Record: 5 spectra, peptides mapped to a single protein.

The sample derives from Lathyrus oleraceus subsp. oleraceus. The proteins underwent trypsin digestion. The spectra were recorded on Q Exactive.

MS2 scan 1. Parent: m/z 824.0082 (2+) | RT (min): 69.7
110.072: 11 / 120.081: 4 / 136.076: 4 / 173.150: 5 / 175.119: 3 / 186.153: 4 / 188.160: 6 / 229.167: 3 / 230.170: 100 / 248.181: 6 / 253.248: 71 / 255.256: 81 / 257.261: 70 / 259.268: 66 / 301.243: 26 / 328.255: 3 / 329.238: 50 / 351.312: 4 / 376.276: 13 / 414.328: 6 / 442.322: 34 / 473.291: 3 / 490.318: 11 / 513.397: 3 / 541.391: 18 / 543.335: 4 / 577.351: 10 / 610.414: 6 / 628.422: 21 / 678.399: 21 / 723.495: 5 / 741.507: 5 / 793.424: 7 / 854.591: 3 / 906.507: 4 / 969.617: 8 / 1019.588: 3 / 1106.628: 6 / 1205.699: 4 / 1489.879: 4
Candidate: (tmt)-VIVSLLDTSNK(tmt)
Certainty: very strong
Peaks accounted for:
intact tag	230.170
a1	301.243
b1	329.238
y1	376.276
a2	414.328
b2	442.322
y2-NH3	473.291
y2	490.318
a3	513.397
b3	541.391
y3	577.351
b4-H2O	610.414
b4	628.422
y4	678.399
b5-H2O	723.495
b5	741.507
y5	793.424
b6	854.591
y6	906.507
b7	969.617
y7	1019.588
y8	1106.628
y9	1205.699

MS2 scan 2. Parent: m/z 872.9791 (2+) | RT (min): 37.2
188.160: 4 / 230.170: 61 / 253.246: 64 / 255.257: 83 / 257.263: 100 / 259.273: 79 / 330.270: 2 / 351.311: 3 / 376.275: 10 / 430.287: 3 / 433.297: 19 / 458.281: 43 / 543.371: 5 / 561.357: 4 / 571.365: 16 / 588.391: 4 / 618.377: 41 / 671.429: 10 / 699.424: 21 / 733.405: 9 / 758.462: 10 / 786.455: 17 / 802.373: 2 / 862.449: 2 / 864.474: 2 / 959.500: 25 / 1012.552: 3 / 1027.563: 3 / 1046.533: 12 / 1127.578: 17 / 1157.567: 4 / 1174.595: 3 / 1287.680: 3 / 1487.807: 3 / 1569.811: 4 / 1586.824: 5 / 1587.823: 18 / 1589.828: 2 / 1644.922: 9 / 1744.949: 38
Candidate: (tmt)-K(succ)LQSPEDGQGK(tmt)
Certainty: strong
Peaks accounted for:
intact tag	230.170
y1	376.275
a1	430.287
y2	433.297
b1	458.281
a2	543.371
y3	561.357
b2	571.365
y4	618.377
a3	671.429
b3	699.424
y5	733.405
a4	758.462
b4	786.455
y6	862.449
y7	959.500
b6	1012.552
y8	1046.533
b7	1127.578
y9-NH3	1157.567
y9	1174.595
y10	1287.680
prec	1744.949

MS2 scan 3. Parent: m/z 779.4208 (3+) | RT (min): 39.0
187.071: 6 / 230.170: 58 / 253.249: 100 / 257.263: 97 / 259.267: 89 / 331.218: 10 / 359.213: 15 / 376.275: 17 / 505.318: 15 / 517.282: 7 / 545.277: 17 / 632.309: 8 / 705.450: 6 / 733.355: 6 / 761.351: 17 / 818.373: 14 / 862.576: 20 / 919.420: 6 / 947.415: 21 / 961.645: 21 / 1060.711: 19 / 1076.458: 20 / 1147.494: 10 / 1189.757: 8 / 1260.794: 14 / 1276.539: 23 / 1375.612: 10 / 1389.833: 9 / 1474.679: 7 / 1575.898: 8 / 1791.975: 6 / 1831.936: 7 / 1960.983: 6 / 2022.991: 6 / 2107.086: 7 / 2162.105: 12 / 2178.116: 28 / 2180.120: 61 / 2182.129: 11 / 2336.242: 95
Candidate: (tmt)-ESEGEGEEAEVVK(tmt)EK(tmt)
Certainty: very strong
Peaks accounted for:
intact tag	230.170
a1	331.218
b1	359.213
y1	376.275
y2	505.318
b4	632.309
a5	733.355
b5	761.351
b6	818.373
y3	862.576
a7	919.420
b7	947.415
y4	961.645
y5	1060.711
b8	1076.458
b9	1147.494
y6	1189.757
y7	1260.794
b10	1276.539
b11	1375.612
y8	1389.833
b12	1474.679
y10	1575.898
b13	1831.936
b14	1960.983
prec	2336.242

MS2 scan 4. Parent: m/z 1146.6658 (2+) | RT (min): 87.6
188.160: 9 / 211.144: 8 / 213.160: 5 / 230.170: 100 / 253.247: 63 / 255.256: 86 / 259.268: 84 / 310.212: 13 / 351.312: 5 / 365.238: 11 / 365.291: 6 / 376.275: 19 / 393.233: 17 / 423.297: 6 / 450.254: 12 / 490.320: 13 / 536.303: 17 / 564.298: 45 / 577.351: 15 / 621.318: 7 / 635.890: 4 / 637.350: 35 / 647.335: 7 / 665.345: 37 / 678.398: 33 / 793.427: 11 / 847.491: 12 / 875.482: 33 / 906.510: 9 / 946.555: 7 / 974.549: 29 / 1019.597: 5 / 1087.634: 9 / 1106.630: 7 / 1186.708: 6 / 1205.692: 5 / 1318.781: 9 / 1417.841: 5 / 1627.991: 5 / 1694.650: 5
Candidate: (tmt)-YGNTPLVIVSLLDTSNK(tmt)
Certainty: very strong
Peaks accounted for:
internal-PL	211.144
internal-LV	213.160
intact tag	230.170
internal-PLV	310.212
a1	365.238
y1	376.275
b1	393.233
internal-PLVI	423.297
b2	450.254
y2	490.320
a3	536.303
b3	564.298
y3	577.351
a4	637.350
b4-H2O	647.335
b4	665.345
y4	678.398
y5	793.427
a6	847.491
b6	875.482
y6	906.510
a7	946.555
b7	974.549
y7	1019.597
b8	1087.634
y8	1106.630
b9	1186.708
y9	1205.692
y10	1318.781
y11	1417.841
y13	1627.991

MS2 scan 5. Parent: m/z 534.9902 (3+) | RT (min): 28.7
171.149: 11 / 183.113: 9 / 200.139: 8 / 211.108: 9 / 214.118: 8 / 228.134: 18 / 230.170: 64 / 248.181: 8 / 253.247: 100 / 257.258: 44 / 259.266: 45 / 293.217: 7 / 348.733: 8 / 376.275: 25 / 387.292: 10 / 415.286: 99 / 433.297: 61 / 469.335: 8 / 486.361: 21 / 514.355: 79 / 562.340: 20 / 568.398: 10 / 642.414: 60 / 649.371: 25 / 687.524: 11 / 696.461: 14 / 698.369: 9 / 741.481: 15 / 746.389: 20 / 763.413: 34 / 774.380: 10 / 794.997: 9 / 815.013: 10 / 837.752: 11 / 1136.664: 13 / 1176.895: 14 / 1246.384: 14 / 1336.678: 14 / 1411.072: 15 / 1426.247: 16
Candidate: GK(tmt)VQVVNSEGK(tmt)
Certainty: very strong
Peaks accounted for:
internal-VQ-CO	200.139
internal-VN	214.118
internal-VQ	228.134
intact tag	230.170
y1	376.275
a2	387.292
b2	415.286
y2	433.297
a3	486.361
b3	514.355
y3	562.340
b4	642.414
y4	649.371
b5	741.481
y5-NH3	746.389
y5	763.413

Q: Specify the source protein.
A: Cupin type-1 domain-containing protein (KIW84_032049, A0A9D4XTC5, Pisum sativum).

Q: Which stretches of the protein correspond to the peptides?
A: YGNTPLVIVSLLDTSNK (160-176), VIVSLLDTSNK (166-176), KLQSPEDGQGK (236-246), ESEGEGEEAEVVKEK (314-328), GKVQVVNSEGK (457-467).

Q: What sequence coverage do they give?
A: Residues covered: 54; residues in the protein: 566; coverage: 10%.